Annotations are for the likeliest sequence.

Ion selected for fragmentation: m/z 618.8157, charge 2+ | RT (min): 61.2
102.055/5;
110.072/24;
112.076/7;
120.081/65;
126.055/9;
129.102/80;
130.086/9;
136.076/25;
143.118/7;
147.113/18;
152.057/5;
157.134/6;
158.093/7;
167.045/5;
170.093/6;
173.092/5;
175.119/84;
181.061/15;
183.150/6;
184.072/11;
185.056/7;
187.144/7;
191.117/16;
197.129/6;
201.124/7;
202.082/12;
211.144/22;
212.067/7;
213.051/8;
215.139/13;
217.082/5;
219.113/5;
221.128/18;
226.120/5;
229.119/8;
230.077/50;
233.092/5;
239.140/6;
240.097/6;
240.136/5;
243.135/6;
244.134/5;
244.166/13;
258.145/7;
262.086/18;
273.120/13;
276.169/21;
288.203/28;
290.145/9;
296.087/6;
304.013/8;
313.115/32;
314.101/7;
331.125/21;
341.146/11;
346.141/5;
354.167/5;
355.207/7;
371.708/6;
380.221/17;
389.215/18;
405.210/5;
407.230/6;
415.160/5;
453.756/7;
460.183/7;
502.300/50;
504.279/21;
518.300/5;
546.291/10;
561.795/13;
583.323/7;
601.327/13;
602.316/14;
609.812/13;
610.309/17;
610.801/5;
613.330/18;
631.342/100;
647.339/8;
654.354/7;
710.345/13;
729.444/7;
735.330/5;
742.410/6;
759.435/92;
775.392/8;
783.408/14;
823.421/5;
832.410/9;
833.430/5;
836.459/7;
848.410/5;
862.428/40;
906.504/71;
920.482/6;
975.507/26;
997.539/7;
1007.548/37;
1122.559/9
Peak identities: 175.12 [y1], 290.15 [y2], 389.22 [y3], 502.30 [y4], 631.34 [y5], 759.44 [y6], 380.22 [y6(2+)], 906.50 [y7], 453.76 [y7(2+)], 1007.55 [y8], 504.28 [y8(2+)], 561.80 [y9(2+)], 230.08 [b2], 331.13 [b3], 735.33 [b6], 848.41 [b7], 158.09 [y1-NH3], 273.12 [y2-NH3], 613.33 [y5-H2O], 742.41 [y6-NH3], 371.71 [y6-NH3(2+)], 212.07 [b2-H2O], 213.05 [b2-NH3], 313.12 [b3-H2O], 314.10 [b3-NH3], 460.18 [b4-H2O], 202.08 [a2], 609.81 [precursor-H2O(2+)], 215.14 [internal-EL-CO], 217.08 [internal-DT], 240.14 [internal-KE-H2O], 243.14 [internal-EL], 258.15 [internal-KE], 276.17 [internal-FK], 405.21 [internal-FKE], 518.30 [internal-FKEL], 102.06 [immonium E], 120.08 [immonium F], 610.31 [precursor-H2O(2+) 13C]
Call: NDTFKELVDR
Est. probability: 99%
Runners-up: none
Modifications: none | Molecular formula: C53H85N15O19 | Mass error: +1.8 ppm | Source protein: Elongation factor Ts (tsf, A0AAI8QG51) | Location: 88-97 | Taxon: Helicobacter cinaedi | Precursor neutral mass: 1235.617 Da | Residues whose order the peaks leave open: none

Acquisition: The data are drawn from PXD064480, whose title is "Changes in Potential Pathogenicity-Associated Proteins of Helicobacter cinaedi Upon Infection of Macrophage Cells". The sample analysed here came from Helicobacter cinaedi CCUG 18818 = ATCC BAA-847. Digestion protease: trypsin. The data come from Q Exactive HF.